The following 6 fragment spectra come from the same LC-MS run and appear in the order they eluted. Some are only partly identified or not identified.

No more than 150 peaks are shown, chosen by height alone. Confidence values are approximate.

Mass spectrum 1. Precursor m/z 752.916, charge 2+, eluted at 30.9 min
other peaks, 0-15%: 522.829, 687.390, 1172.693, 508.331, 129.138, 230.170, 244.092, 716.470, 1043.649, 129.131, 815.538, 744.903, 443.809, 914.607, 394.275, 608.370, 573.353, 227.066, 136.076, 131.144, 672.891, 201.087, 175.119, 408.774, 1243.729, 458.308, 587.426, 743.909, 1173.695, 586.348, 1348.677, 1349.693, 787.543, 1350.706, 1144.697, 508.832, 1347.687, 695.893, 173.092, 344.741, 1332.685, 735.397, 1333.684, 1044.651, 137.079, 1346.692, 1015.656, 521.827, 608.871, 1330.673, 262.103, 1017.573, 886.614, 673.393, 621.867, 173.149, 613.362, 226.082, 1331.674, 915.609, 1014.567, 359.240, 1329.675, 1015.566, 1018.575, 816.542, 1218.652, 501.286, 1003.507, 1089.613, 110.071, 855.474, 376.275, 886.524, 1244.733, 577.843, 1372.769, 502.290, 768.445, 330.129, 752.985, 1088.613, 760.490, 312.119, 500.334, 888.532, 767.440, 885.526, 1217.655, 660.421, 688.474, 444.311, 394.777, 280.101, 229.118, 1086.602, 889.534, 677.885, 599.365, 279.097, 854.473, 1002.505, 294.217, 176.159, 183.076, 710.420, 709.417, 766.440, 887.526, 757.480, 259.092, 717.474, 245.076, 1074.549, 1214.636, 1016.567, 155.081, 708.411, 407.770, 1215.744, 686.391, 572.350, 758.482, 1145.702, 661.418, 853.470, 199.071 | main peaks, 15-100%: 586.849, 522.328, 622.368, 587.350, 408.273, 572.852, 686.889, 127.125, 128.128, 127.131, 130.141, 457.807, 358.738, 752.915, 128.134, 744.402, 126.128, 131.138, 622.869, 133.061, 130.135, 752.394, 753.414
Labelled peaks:
ion	m/z
y1 +N	133.06
y2 +E	262.10
b1 +[TMT6plex]-K[TMT6plex]	587.43
b2 +E	716.47
b3 +V	815.54
b4 +V	914.61
b4²⁺	457.81
b5 +E	1043.65
b5²⁺	522.33
b6 +E	1172.69
b6²⁺	586.85
b7 +A	1243.73
b7²⁺	622.37
b8 +E	1372.77
b8²⁺	686.89
y2-H2O	244.09
y2-NH3	245.08
b6-H2O²⁺	577.84
b7-H2O²⁺	613.36
b8-H2O²⁺	677.89
a2	688.47
a3	787.54
a4	886.61
a5	1015.66
a6	1144.70
precursor-H2O²⁺	743.91
precursor-NH3²⁺	744.40
precursor²⁺	752.92
internal EA-CO	173.09
internal EA-H2O	183.08
internal EA	201.09
internal EV	229.12
internal EE	259.09
internal EEA-H2O	312.12
internal EEA	330.13
whole tag	230.17
reporter	126.13
reporter	127.13
reporter	127.13
reporter	128.13
reporter	128.13
reporter	129.13
reporter	129.14
reporter	130.14
reporter	130.14
reporter	131.14
reporter	131.14
b4²⁺+i	458.31
b5²⁺+i	522.83
b6²⁺+i	587.35
b7²⁺+i	622.87
b8²⁺+i	687.39
b2+i	717.47
precursor-NH3²⁺+i	744.90
precursor²⁺+i	753.41
b3+i	816.54
b4+i	915.61
b5+i	1044.65
a6+i	1145.70
b6+i	1173.70
b7+i	1244.73
Potential peptides:
1. [TMT6plex]-K[TMT6plex]EVVEEAEN (0.99)
Backbone bonds with an ion: 8 of 8; Source protein: Prothymosin alpha (Ptma, P26350); Peptide ends: one end was not made by the enzyme; Stretches of unproven order: none

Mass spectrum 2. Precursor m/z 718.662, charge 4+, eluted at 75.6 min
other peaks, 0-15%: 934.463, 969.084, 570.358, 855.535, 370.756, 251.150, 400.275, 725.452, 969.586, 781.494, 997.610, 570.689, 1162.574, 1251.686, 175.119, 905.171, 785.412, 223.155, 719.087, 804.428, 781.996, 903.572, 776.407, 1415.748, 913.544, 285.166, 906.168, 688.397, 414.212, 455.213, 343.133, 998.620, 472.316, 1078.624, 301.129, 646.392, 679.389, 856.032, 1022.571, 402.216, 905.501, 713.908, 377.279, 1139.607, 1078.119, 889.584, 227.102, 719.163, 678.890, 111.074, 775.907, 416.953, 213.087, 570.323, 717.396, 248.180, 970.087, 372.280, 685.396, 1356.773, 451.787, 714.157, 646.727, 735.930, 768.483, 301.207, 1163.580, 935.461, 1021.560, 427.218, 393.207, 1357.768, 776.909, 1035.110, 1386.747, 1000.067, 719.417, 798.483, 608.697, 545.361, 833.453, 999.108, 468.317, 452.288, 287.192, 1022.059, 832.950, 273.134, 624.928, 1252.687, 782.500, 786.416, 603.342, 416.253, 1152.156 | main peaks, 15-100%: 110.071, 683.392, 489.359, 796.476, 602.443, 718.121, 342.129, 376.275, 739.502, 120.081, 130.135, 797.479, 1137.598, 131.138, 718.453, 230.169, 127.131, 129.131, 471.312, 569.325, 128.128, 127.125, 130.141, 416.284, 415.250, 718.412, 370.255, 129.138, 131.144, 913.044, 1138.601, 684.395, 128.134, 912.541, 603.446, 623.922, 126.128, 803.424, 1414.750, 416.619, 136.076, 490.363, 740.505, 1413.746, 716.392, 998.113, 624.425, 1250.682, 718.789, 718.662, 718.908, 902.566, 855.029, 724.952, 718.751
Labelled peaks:
ion	m/z
y1 +R	175.12
y5	889.58
y6²⁺ +K[TMT6plex]	623.92
y6³⁺	416.28
y8²⁺ +SD	724.95
y9²⁺ +L	781.49
y10²⁺ +F	855.03
y10³⁺	570.36
y11²⁺ +D	912.54
y11³⁺	608.70
y12²⁺ +L	969.08
y12³⁺	646.39
y14²⁺ +SM	1078.12
b1 +[TMT6plex]-A	301.21
b2 +N	415.25
b4 +PG	569.33
b5 +F	716.39
b6 +S	803.42
b7 +M	934.46
b9 +LD	1162.57
b6-H2O	785.41
a5	688.40
precursor-H2O⁴⁺	713.91
precursor-NH3⁴⁺	714.16
precursor⁴⁺	718.41
immonium F	120.08
whole tag	230.17
reporter	126.13
reporter	127.13
reporter	127.13
reporter	128.13
reporter	128.13
reporter	129.13
reporter	129.14
reporter	130.14
reporter	130.14
reporter	131.14
reporter	131.14
b2+i	416.25
y6³⁺+i	416.62
y6³⁺+2i	416.95
y10³⁺+i	570.69
y6²⁺+i	624.43
y6²⁺+2i	624.93
y12³⁺+i	646.73
b5+i	717.40
precursor⁴⁺+i	718.66
precursor⁴⁺+2i	718.91
precursor⁴⁺+3i	719.16
y8²⁺+i	725.45
y9²⁺+i	782.00
y9²⁺+2i	782.50
b6-H2O+i	786.42
b6+i	804.43
y10²⁺+i	855.54
y10²⁺+2i	856.03
y11²⁺+i	913.04
y11²⁺+2i	913.54
b7+i	935.46
y12²⁺+i	969.59
y12²⁺+2i	970.09
y14²⁺+i	1078.62
b9+i	1163.58
Potential peptides:
1. [TMT6plex]-ANPGFSMLDFLSDK[TMT6plex]PFIK[TMT6plex]R at M+1 (0.99)
Backbone bonds with an ion: 13 of 18; Source protein: Adipocyte plasma membrane-associated protein (Apmap, Q9D7N9); Stretches of unproven order: P3-G4, S12-D13, P15-K18

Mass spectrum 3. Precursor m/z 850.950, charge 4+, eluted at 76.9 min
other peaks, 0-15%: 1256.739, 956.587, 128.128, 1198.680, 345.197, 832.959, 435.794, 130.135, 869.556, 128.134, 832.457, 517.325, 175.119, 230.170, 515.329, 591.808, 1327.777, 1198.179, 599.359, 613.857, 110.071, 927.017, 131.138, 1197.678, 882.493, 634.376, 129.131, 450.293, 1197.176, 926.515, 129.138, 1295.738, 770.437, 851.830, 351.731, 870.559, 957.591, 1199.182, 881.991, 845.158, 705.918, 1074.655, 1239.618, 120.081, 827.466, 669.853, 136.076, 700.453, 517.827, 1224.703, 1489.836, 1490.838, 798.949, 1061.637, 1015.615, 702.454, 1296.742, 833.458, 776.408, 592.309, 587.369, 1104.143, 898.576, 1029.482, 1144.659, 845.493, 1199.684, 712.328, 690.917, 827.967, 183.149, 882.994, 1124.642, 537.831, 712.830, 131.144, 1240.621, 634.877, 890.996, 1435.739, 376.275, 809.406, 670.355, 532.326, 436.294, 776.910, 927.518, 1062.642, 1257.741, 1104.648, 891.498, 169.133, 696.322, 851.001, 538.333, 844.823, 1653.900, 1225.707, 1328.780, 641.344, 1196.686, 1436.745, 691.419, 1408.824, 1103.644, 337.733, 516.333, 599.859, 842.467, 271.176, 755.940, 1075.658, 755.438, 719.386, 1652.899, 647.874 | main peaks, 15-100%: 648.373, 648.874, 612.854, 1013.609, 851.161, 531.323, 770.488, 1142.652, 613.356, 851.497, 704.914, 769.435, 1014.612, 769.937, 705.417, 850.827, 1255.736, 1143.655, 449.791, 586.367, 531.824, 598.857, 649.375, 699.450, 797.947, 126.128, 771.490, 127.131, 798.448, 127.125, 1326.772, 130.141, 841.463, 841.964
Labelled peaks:
ion	m/z
y1 +K[TMT6plex]	376.28
y5	1074.66
y5²⁺	537.83
b4	696.32
b5 +L	809.41
b10²⁺	712.33
immonium H	110.07
immonium F	120.08
immonium Y	136.08
whole tag	230.17
reporter	126.13
reporter	127.13
reporter	127.13
reporter	128.13
reporter	128.13
reporter	129.13
reporter	129.14
reporter	130.14
reporter	130.14
reporter	131.14
reporter	131.14
y5²⁺+i	538.33
b10²⁺+i	712.83
y5+i	1075.66
Potential peptides:
1. [TMT6plex]-GMDYLFSQHDLSFLDDVIPEK[TMT6plex]DK[TMT6plex] at M+1 (0.80)
2. something unlisted (0.20)

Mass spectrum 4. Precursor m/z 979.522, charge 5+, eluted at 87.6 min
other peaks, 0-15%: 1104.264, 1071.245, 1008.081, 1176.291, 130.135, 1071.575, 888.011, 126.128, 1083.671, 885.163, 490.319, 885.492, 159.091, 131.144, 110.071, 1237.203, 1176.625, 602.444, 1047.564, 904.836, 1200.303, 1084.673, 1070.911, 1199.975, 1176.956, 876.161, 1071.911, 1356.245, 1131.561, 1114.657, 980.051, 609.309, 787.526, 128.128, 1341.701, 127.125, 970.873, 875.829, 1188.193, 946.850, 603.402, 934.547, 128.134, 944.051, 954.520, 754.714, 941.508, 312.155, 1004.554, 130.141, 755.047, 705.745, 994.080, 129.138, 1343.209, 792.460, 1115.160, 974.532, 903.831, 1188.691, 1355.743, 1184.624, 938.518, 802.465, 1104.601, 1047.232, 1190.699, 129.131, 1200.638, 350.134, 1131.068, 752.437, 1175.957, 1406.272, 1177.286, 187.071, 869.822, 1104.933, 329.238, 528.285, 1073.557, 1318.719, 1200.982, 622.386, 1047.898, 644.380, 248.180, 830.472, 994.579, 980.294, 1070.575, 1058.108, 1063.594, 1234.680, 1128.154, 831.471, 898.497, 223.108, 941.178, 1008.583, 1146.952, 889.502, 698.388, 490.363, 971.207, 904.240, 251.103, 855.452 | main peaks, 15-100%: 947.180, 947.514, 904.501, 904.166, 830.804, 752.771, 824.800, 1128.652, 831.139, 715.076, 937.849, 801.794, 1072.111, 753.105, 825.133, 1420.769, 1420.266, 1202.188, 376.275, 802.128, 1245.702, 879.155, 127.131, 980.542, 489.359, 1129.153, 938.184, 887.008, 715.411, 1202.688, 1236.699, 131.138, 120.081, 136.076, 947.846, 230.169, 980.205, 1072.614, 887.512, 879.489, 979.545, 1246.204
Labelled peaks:
ion	m/z
y1 +K[TMT6plex]	376.28
y2 +L	489.36
y3 +L	602.44
y5 +GQ	787.53
y8 +PAQ	1083.67
y12²⁺	887.01
y14²⁺ +TI	994.08
y21³⁺	1047.23
y24³⁺ +EVA	1146.95
y25³⁺ +S	1175.96
b7	698.39
b11	1070.58
b12 +N	1184.62
y13-H2O²⁺	934.55
immonium F	120.08
whole tag	230.17
reporter	126.13
reporter	127.13
reporter	127.13
reporter	128.13
reporter	128.13
reporter	129.13
reporter	129.14
reporter	130.14
reporter	130.14
reporter	131.14
reporter	131.14
y2+i	490.36
y12²⁺+i	887.51
y12²⁺+2i	888.01
y14²⁺+i	994.58
y21³⁺+i	1047.56
y21³⁺+2i	1047.90
y8+i	1084.67
y25³⁺+i	1176.29
y25³⁺+2i	1176.63
y25³⁺+3i	1176.96
Potential peptides:
1. LGIPMSVLMGANIASEVAEEK[TMT6plex]FC[Carbamidomethyl]ETTIGC[Carbamidomethyl]K[TMT6plex]DPAQGQLLK[TMT6plex] (0.90)
Backbone bonds with an ion: 13 of 38; Source protein: Glycerol-3-phosphate dehydrogenase [NAD(+)], cytoplasmic (Gpd1, P13707); Stretches of unproven order: L1-V7, L8-A11, I13-A14, E16-A18, E19-T25, T26-I27, G28-D31, P32-Q34, G35-Q36

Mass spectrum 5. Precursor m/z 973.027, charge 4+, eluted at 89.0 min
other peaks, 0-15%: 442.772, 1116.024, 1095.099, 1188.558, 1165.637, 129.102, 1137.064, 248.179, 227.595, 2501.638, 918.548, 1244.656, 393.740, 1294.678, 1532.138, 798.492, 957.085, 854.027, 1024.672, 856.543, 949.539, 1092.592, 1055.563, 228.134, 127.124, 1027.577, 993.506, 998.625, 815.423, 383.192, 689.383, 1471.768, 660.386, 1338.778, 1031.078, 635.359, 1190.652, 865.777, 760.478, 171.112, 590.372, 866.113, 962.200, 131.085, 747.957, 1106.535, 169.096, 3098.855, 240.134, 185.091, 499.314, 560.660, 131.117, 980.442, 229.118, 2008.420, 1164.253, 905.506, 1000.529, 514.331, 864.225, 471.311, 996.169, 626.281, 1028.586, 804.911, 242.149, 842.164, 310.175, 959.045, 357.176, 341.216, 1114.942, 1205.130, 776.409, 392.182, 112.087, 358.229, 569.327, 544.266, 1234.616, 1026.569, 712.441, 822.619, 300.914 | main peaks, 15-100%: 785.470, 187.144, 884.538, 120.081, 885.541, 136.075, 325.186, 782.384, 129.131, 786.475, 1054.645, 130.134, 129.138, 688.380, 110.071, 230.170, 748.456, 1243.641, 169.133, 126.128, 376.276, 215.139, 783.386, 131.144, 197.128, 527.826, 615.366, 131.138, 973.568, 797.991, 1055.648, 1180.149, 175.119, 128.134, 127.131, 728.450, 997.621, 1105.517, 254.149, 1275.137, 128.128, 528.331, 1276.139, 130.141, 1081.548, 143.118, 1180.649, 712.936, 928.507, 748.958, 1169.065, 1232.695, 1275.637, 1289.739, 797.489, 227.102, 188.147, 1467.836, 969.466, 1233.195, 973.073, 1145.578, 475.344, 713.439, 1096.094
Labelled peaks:
ion	m/z
y1 +R	175.12
y23²⁺	1275.14
b1 +[TMT6plex]-Q	358.23
b2 +L	471.31
b4 +GS	615.37
b5 +L	728.45
b6 +G	785.47
b7 +V	884.54
b8 +L	997.62
b9 +G	1054.65
y7-CH4SO	815.42
y8-CH4SO	928.51
y9-CH4SO	1027.58
a7	856.54
internal GLG	228.13
internal PVQ	325.19
immonium H	110.07
immonium R-NH3	112.09
immonium Y	136.08
whole tag	230.17
reporter	126.13
reporter	127.12
reporter	127.13
reporter	128.13
reporter	128.13
reporter	129.13
reporter	129.14
reporter	130.13
reporter	130.14
reporter	131.14
reporter	131.14
b6+i	786.48
b7+i	885.54
b8+i	998.63
y9-CH4SO+i	1028.59
b9+i	1055.65
y23²⁺+i	1275.64
y23²⁺+2i	1276.14
Potential peptides:
1. [TMT6plex]-QLGSLGVLGITAPVQYGGSGLGYLEHVLVM[Oxidation]EEISR at M+1 (0.85)
2. something unlisted (0.15)
Backbone bonds with an ion: 10 of 34; Source protein: Isovaleryl-CoA dehydrogenase, mitochondrial (Ivd, Q9JHI5); Stretches of unproven order: G3-S4, I10-A12, P13-S34

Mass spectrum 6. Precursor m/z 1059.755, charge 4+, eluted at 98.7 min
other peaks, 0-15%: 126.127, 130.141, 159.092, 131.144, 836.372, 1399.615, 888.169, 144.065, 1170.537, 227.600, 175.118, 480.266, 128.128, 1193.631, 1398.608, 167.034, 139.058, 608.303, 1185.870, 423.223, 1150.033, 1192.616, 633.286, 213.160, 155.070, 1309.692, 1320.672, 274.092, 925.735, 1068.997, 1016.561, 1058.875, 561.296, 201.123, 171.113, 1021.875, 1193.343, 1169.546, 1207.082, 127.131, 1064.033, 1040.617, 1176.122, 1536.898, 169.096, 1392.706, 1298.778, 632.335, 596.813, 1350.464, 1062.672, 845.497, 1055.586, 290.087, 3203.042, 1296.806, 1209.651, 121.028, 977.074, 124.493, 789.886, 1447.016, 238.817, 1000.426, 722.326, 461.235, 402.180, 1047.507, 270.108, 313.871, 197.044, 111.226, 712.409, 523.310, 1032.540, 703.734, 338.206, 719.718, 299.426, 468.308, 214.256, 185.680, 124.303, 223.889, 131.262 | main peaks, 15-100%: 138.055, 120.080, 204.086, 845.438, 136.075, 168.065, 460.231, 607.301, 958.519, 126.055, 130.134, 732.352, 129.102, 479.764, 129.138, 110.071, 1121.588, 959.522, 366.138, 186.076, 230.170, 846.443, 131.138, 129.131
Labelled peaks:
ion	m/z
y1 +R	175.12
b4	633.29
b5 +V	732.35
b6 +I	845.44
b7 +L	958.52
b8 +Y	1121.59
b9 +A	1192.62
b11 +AE	1392.71
internal IQC[Carbamidomethyl]	402.18
immonium F	120.08
immonium Y	136.08
whole tag	230.17
reporter	126.13
reporter	127.13
reporter	128.13
reporter	129.13
reporter	129.14
reporter	130.13
reporter	130.14
reporter	131.14
reporter	131.14
b6+i	846.44
b7+i	959.52
Potential peptides:
1. [TMT6plex]-DC[Carbamidomethyl]AGVILYAAEC[Carbamidomethyl]ATQVALDGIQC[Carbamidomethyl]LGGNGYINDFPM[Oxidation]GR at M+1 (0.55)
2. something unlisted (0.45)

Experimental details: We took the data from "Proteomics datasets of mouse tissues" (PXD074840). The sample analysed here came from Mus musculus. Digestion was done with trypsin. Instrument used: Orbitrap Exploris 240. Fragmentation used: HCD.